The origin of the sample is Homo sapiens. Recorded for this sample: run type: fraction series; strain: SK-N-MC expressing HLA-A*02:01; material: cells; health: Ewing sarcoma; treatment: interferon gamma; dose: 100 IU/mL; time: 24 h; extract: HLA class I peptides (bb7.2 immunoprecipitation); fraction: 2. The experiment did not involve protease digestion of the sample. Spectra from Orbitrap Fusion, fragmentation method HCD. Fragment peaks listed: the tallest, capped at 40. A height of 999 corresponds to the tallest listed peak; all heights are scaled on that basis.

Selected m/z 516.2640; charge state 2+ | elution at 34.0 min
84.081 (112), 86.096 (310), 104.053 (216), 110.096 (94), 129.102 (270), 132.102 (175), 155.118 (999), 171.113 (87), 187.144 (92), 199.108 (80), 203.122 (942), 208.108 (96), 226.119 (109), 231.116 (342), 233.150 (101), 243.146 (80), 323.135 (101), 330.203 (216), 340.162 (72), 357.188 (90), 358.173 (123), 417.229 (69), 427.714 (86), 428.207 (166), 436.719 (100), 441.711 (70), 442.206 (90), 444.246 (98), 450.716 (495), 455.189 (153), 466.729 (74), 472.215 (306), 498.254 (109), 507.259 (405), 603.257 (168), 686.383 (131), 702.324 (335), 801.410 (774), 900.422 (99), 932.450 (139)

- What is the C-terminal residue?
  L/I (leucine or isoleucine).

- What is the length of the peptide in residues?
  Residue count: 9.

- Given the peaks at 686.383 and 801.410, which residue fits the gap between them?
  The separation is 115.027, consistent with aspartate (D) at residue mass 115.027.

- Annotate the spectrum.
  132.102 y1
233.150 y2
330.203 y3
444.246 y4
686.383 y6
801.410 y7
932.450 y8
466.729 y8 2+
231.116 b2
702.324 b6
900.422 b8
450.716 b8 2+
441.711 b8-H2O 2+
442.206 b8-NH3 2+
203.122 a2
507.259 p-H2O 2+
171.113 int(PT-CO)
199.108 int(PT)
243.146 int(NK)
357.188 int(NKN)
358.173 int(DNK)
472.215 int(DNKN)
84.081 immonium K-NH3
86.096 immonium L/I
104.053 immonium M

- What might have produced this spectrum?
  VMDNKNPTI
Match probability: 99%

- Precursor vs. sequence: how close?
  Error in ppm: +1.7 (calculated m/z 516.2631).